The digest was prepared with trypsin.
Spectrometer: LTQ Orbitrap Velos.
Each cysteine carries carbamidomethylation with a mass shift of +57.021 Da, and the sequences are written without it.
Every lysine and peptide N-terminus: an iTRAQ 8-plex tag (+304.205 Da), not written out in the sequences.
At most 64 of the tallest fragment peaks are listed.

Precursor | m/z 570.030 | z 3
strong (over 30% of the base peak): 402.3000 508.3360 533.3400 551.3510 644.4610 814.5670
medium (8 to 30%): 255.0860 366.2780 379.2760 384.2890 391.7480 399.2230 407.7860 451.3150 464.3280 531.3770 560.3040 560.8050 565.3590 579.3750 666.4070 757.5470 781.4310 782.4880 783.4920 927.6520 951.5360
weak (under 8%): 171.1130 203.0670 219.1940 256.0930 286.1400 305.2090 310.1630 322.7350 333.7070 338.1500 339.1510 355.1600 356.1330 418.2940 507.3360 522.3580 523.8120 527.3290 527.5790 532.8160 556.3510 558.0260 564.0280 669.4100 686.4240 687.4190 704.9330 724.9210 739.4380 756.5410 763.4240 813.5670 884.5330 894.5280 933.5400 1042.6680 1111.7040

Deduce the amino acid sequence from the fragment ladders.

Since the precursor at m/z 570.030 has charge 3+, its neutral mass is 1707.068 Da.

In the y series, reading runs from the C-terminus and begins at water plus a proton (19.018):
y1 451.3150: +432.2972 = K(+304.21)
y2 508.3360: +57.0210 = G
y3 579.3750: +71.0390 = A
y4 666.4070: +87.0320 = S
y5 781.4310: +115.0240 = D
y6 894.5280: +113.0970 = L/I
y7 951.5360: +57.0080 = G
Beyond the last y ion, up to the whole peptide (MH+): 756.54 = a gap (residues unknown)

b ions read from the N-terminal end; the starting point is a proton (1.007):
b1 418.2940: +417.2867 = L/I with the terminal +304.21
b2 531.3770: +113.0830 = L/I
b3 644.4610: +113.0840 = L/I
b4 757.5470: +113.0860 = L/I
b5 814.5670: +57.0200 = G
b6 927.6520: +113.0850 = L/I
b7 1042.6680: +115.0160 = D

The peptide matched here is LLILGLDSAGK; its mass is calculated as 1707.076 Da. Caveat: nothing in these steps tells L from I.

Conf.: confident, 99%
Peaks accounted for: 171.11 [internal LG]; 203.07 [internal DS]; 286.14 [internal GLD]; 305.21 [whole tag]; 333.71 [y4^2]; 399.22 [internal LGLD]; 418.29 [b1]; 451.32 [y1]; 508.34 [y2]; 523.81 [y8-18^2]; 531.38 [b2]; 532.82 [y8^2]; 564.03 [p-18^3]; 579.38 [y3]; 644.46 [b3]; 666.41 [y4]; 757.55 [b4]; 763.42 [y5-18]; 781.43 [y5]; 814.57 [b5]; 894.53 [y6]; 927.65 [b6]; 951.54 [y7]; 1042.67 [b7]; 1111.70 [b8-18]